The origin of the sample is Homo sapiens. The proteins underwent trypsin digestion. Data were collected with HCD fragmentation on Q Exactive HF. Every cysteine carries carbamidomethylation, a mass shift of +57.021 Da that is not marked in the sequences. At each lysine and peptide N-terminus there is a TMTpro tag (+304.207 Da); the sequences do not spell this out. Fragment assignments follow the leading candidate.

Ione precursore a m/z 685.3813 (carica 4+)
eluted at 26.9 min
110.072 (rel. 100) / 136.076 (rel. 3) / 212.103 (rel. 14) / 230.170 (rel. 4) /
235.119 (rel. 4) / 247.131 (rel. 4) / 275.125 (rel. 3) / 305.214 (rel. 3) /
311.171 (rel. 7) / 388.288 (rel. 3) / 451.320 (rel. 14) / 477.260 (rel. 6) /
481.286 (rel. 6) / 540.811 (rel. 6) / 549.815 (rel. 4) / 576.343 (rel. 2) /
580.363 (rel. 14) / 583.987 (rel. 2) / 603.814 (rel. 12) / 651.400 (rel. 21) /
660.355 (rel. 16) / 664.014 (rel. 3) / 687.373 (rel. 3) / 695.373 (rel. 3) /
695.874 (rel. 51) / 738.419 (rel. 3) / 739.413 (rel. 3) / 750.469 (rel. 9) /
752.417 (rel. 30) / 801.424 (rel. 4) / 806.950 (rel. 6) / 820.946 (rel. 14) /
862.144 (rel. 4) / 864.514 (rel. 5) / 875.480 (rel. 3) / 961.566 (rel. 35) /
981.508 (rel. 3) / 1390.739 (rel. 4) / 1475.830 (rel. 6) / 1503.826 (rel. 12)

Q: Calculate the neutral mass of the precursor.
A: Multiplying (m/z − 1.00728) by 4 gives a neutral mass of 2737.496 Da.

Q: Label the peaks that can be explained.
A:
110.072  immonium H
695.874  b10 2+
961.566  y6
752.417  b11 2+
651.400  y3
660.355  b9 2+
451.320  y1
820.946  b12 2+
212.103  int. PN
580.363  y2
1503.826  b11
603.814  b8 2+
750.469  y4
311.171  int. PNV
540.811  y7-H2O 2+
481.286  y6 2+
1475.830  a11
864.514  y5
235.119  int. HP
1390.739  b10
801.424  b4-NH3
247.131  int. HH-CO
549.815  y7 2+
305.214  intact tag
687.373  b3-NH3
275.125  int. HH
981.508  b5
136.076  immonium Y
576.343  b2

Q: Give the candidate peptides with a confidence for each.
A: RDQNYPGAIAIHHPNVAEK, probability 0.99

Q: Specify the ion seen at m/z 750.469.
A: mz=750.469; ion=y4; description=the last 4 residues (VAEK), charge 1+

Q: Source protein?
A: Protease 1 (P15636, Achromobacter lyticus), residues 342 to 360.

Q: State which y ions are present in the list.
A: y1, y2, y3, y4, y5, y6 and y7.

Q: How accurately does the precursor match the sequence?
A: The m/z calculates to 685.3800, so the error is +1.9 ppm.